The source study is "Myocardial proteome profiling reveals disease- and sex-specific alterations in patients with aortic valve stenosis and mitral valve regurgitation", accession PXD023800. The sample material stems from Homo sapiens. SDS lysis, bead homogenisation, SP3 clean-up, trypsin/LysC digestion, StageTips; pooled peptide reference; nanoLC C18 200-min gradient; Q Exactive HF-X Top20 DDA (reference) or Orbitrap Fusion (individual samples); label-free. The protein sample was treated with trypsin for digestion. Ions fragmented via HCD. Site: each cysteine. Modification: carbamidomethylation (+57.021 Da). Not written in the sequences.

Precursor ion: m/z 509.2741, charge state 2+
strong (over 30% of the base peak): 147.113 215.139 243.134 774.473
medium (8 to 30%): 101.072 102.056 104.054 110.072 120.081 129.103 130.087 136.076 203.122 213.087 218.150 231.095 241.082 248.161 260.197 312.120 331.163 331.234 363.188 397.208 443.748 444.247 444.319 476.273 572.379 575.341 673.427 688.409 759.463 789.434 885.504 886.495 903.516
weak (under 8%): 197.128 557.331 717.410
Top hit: EEALVLDTK
Estimated confidence: high, 90%
Modified residues: none
Mass error: -5.2 ppm
Matched intensity: 31%
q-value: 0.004
Taxon: Homo sapiens
Measured neutral mass: 1016.534 Da
Residues the ladder does not order: A3-L4
What each peak is: [(147.113, "y1+"), (248.161, "y2+"), (363.188, "y3+"), (476.273, "y4+"), (575.341, "y5+"), (759.463, "y7+"), (129.103, "y1-H2O+"), (130.087, "y1-NH3+"), (557.331, "y5-H2O+"), (241.082, "b2-H2O+"), (312.120, "b3-H2O+"), (102.056, "a1+"), (231.095, "a2+")]
Probably mixed in: LETTQLLAK, charge 2, m/z 508.80; its peaks: y2+ 218.150, b2+ 243.134, y3+ 331.234, y4+ 444.319, y5+ 572.379, y6+ 673.427, y7+ 774.473, y8+ 903.516